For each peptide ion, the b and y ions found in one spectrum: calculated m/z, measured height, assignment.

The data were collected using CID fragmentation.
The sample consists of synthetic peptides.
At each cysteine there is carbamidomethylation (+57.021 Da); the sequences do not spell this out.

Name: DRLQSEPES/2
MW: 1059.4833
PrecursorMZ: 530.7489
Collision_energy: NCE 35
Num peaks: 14
272.135 30 b2
332.145 709 y3
385.219 20 b3
413.706 140 b7++
461.188 50 y4
473.235 100 y8++
478.228 360 b8++
513.278 430 b4
548.220 90 y5
600.310 60 b5
729.353 999 b6
789.362 20 y7
826.405 20 b7
955.448 70 b8

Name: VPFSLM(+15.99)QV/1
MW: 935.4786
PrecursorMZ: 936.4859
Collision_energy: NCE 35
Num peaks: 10
344.197 40 b3
393.180 160 y3
431.229 70 b4
506.264 80 y4
544.313 200 b5
593.296 140 y5
691.348 500 b6
740.365 120 y6
819.407 999 b7
837.417 490 y7

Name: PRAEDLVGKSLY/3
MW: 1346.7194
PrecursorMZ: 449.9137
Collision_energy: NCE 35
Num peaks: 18
182.081 80 y1
285.138 110 b5++
333.695 280 y6++
341.680 320 b6++
382.197 40 y3
390.237 20 y7++
391.214 300 b7++
419.725 10 b8++
454.241 30 b4
483.772 10 b9++
510.292 20 y4
567.314 999 y5
569.268 160 b5
583.830 350 b11++
666.382 220 y6
682.352 589 b6
779.466 10 y7
781.420 20 b7

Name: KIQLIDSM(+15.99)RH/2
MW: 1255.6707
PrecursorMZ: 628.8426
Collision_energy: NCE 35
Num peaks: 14
242.186 176 b2
370.245 118 b3
483.329 235 b4
508.253 353 y8++
546.245 940 y4
551.308 470 b9++
564.795 823 y9++
661.272 705 y5
711.440 999 b6
774.356 646 y6
887.440 529 y7
1015.499 353 y8
1101.609 294 b9
1128.583 118 y9